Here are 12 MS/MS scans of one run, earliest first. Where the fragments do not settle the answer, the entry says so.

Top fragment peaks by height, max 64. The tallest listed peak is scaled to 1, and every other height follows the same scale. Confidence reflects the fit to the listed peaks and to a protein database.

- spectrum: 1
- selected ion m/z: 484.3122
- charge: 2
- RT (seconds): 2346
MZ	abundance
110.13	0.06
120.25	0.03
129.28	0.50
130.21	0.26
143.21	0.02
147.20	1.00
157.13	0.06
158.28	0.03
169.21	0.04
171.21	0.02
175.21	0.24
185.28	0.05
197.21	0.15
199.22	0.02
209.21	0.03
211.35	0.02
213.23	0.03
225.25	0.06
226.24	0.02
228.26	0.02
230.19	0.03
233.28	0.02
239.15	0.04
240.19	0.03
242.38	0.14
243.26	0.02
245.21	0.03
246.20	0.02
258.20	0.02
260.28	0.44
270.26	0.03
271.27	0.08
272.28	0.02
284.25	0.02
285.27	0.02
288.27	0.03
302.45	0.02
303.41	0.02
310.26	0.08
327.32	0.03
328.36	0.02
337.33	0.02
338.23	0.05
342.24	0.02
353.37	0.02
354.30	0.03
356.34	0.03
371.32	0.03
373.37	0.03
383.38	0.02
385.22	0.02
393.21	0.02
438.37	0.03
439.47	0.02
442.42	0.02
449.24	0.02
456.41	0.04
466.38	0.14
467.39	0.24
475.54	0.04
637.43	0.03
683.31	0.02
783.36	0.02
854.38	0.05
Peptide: no reliable match
Measured neutral mass: 966.610 Da

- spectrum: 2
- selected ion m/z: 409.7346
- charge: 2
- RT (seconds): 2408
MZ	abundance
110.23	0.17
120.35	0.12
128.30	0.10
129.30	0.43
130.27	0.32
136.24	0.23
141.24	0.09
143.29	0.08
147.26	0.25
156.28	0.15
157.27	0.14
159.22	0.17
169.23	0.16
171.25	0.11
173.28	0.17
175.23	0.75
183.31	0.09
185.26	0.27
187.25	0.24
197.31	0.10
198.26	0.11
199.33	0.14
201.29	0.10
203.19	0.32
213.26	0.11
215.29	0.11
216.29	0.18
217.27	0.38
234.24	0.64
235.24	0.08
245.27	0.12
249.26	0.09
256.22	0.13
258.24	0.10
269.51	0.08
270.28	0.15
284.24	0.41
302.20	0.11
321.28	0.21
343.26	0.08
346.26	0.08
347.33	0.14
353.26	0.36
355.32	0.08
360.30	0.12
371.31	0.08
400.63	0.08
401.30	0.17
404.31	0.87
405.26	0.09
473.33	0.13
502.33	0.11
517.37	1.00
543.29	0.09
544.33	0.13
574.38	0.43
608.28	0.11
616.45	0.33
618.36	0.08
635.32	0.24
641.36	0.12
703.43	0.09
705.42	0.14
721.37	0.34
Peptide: DSVIGLSK (0.99)
Modified residues: none
Measured neutral mass: 817.455 Da
Fragment matches: y1 (147.26), y2 (234.24), y3 (347.33), y4 (404.31), y5 (517.37), y6 (616.45), y7 (703.43), b2 (203.19), b3 (302.20), y7-H2O^2 (343.26), b3-H2O (284.24), a2 (175.23), parent-H2O^2 (400.63), y4 iso1 (405.26)

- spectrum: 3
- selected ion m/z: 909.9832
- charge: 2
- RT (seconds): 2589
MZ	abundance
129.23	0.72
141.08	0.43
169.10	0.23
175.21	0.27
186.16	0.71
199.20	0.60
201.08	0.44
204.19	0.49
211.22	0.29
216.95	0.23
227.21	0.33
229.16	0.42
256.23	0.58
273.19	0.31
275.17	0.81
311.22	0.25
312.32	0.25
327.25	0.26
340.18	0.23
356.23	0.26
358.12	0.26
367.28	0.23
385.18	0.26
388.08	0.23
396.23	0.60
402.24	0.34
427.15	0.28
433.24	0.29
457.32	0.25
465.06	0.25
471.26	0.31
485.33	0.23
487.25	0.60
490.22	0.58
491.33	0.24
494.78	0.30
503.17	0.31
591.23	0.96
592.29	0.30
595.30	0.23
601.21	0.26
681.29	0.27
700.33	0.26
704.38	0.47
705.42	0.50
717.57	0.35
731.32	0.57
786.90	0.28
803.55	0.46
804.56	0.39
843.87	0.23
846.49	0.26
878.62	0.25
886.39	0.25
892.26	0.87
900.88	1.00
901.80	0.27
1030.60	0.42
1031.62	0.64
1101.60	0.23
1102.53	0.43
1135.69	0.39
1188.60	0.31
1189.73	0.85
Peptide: unidentified
Measured neutral mass: 1817.952 Da

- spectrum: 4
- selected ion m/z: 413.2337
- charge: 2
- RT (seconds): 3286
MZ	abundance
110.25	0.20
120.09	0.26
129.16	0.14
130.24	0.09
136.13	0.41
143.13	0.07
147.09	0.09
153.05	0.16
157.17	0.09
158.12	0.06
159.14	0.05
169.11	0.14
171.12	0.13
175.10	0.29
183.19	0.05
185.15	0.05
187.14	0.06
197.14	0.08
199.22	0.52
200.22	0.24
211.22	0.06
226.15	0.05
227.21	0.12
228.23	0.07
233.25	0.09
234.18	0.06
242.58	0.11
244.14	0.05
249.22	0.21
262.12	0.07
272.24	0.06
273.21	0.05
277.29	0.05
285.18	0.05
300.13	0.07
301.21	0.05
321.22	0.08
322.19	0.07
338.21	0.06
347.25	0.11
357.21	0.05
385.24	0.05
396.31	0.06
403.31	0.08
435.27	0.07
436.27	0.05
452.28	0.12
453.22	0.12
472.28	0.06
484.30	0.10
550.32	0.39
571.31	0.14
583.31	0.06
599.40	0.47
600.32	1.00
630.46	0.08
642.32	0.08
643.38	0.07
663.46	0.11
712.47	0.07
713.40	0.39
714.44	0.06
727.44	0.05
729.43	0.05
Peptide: unassigned
Measured neutral mass: 824.453 Da

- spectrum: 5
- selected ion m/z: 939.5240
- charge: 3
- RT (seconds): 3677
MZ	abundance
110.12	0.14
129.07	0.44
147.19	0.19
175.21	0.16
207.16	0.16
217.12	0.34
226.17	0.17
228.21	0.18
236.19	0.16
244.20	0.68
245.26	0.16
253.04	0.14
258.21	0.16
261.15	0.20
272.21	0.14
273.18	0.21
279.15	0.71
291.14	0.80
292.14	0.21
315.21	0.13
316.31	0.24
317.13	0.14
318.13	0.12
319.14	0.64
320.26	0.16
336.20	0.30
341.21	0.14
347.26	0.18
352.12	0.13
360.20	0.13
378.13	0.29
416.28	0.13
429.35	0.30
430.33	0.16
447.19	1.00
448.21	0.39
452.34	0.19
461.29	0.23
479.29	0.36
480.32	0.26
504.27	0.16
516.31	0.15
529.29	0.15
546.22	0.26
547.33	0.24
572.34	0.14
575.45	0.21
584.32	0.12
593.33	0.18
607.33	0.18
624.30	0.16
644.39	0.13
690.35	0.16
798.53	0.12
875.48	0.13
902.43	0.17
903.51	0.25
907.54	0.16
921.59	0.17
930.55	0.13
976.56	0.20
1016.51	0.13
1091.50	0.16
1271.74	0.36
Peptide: none found
Measured neutral mass: 2815.550 Da

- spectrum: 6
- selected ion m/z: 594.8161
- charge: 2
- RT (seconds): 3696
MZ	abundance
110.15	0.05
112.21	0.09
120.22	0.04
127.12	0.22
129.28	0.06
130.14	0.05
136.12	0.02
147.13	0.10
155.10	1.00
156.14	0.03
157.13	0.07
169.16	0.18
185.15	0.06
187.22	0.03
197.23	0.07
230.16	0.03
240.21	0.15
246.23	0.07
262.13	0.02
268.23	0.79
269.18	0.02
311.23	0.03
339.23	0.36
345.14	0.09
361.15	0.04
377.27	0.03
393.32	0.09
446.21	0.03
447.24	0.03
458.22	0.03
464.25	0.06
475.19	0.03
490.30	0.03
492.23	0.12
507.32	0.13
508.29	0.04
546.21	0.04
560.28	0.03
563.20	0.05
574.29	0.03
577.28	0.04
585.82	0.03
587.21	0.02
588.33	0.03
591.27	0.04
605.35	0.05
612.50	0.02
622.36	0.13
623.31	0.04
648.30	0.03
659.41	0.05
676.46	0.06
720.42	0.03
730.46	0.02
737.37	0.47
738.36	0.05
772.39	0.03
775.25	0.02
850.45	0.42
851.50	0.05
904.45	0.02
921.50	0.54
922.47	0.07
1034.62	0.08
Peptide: not identified
Measured neutral mass: 1187.618 Da

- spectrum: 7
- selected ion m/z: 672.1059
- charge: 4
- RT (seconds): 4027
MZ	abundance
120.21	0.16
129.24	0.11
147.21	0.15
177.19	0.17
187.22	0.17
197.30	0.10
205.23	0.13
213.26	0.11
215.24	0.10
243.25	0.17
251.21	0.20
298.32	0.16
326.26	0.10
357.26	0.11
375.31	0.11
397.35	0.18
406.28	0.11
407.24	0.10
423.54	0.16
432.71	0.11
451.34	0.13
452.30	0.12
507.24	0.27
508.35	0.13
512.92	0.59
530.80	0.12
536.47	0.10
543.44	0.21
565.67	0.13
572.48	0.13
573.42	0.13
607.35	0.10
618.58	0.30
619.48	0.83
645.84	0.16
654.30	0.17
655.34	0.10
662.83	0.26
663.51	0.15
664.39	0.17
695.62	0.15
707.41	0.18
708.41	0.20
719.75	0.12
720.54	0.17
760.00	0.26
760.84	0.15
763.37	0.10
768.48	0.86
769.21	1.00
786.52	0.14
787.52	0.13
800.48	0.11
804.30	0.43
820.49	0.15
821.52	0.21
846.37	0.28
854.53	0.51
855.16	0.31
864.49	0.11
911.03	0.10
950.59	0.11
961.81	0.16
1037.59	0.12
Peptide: no reliable match
Measured neutral mass: 2684.394 Da

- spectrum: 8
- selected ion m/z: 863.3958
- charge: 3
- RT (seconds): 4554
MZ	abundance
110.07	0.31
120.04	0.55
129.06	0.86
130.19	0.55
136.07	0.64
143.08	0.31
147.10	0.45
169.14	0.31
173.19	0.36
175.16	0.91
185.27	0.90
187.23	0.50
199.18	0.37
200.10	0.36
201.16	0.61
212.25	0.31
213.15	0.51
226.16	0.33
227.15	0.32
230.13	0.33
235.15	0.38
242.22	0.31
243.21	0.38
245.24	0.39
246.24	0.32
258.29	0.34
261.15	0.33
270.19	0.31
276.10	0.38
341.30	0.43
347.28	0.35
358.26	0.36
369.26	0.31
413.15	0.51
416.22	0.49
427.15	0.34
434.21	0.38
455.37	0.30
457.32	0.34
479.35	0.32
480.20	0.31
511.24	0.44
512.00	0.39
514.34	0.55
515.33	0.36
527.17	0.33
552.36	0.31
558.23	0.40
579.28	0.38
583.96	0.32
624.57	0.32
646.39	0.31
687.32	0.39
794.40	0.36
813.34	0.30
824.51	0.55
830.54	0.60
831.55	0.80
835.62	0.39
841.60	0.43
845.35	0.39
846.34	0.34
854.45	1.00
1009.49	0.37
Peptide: not identified
Measured neutral mass: 2587.166 Da

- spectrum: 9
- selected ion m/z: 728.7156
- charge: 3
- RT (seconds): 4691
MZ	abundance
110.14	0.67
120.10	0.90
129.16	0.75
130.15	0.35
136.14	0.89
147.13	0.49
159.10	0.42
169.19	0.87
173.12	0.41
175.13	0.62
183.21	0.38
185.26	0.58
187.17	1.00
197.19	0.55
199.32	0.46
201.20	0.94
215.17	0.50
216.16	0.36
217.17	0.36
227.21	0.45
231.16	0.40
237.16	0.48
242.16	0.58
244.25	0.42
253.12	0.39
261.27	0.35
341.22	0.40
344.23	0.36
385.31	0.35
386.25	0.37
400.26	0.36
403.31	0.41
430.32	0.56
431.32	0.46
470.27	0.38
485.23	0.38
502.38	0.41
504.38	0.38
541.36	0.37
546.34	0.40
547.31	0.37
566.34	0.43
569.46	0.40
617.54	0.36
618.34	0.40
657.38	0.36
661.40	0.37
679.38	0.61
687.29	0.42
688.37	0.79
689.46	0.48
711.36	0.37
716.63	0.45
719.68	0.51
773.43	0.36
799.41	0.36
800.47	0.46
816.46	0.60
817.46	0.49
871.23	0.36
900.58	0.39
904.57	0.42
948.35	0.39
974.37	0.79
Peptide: unidentified
Measured neutral mass: 2183.125 Da

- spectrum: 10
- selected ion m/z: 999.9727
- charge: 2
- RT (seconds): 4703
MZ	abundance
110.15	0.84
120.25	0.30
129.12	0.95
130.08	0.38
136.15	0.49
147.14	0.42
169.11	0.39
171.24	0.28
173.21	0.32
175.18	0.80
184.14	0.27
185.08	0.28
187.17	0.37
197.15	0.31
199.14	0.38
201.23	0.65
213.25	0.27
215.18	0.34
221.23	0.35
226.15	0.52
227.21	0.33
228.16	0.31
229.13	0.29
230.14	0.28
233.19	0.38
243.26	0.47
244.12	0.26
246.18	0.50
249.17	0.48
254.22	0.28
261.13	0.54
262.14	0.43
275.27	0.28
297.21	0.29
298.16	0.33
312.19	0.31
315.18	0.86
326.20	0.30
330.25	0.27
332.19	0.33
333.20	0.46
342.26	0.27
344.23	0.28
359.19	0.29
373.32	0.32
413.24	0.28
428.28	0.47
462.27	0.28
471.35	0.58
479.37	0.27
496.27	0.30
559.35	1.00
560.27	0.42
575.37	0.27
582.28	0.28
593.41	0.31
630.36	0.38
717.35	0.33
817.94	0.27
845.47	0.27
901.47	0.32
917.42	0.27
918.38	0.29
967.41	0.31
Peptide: not identified
Measured neutral mass: 1997.931 Da

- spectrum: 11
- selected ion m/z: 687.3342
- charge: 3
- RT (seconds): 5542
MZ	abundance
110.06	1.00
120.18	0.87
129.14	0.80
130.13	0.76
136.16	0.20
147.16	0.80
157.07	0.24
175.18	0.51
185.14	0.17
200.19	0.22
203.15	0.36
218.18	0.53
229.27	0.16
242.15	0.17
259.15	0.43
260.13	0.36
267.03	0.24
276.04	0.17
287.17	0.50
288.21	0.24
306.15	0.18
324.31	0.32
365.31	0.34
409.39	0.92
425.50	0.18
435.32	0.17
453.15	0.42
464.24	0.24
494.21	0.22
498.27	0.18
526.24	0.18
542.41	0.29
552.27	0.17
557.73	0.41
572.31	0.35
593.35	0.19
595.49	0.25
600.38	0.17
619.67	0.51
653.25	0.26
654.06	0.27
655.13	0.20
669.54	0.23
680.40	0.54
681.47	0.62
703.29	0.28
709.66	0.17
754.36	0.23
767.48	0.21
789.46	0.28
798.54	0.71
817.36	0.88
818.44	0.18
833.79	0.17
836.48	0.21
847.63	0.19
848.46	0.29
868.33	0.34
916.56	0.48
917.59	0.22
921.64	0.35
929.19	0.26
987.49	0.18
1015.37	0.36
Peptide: no confident match
Measured neutral mass: 2058.981 Da

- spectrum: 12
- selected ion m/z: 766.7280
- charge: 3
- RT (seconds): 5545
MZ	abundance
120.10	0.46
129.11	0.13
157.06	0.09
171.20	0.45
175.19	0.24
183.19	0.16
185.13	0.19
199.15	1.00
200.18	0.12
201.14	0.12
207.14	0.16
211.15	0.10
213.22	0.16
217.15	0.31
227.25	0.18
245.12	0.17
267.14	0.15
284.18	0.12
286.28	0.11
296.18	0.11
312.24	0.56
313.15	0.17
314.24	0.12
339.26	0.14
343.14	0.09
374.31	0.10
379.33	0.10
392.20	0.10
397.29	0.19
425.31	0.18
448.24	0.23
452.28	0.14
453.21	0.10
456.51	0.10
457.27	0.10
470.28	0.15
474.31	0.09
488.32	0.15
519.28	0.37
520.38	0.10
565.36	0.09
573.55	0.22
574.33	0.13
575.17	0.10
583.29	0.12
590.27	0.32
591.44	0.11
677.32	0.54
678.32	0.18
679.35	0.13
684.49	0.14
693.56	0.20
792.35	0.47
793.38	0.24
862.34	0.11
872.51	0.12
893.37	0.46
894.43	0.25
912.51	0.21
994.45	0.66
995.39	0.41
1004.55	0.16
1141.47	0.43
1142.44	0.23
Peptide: not identified
Measured neutral mass: 2297.162 Da

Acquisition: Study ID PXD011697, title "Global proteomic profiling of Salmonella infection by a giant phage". Recorded for this sample: organism: Salmonella enterica serovar Typhimurium; material: cells; medium: M9CA medium with glucose. Digested with trypsin. MS instrument: Orbitrap Fusion Lumos. MS2 resolution: low (0.5 m/z tolerance).